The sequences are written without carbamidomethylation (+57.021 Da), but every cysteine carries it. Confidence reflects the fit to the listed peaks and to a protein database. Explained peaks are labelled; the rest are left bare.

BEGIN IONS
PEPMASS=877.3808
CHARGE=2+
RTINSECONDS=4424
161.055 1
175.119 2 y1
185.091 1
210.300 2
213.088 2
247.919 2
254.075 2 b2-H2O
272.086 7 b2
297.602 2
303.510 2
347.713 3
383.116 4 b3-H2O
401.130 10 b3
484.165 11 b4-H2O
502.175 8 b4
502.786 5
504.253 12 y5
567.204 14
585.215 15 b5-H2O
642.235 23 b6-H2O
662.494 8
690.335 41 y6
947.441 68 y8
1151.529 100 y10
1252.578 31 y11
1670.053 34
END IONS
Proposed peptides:
1) [+27.9949]-DQETTGFAWWSGNAR: 85%
Modified residues: formylation on the N-terminus
Chemical formula: C77H104N22O26
Monoisotopic mass: 1752.7492 Da
Matched intensity: 81%
Cleavages seen: 8 of 14
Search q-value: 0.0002
Organism: Chlamydomonas reinhardtii
Measured neutral mass: 1752.747 Da

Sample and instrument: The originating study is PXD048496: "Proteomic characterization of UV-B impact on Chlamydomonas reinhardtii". Sample species: Chlamydomonas reinhardtii. Sample details: material: cells, membrane-enriched pellet; treatment: UV-B; time: 16 h; medium: High Salt Medium. The digest was prepared with trypsin. The instrument was Q Exactive HF.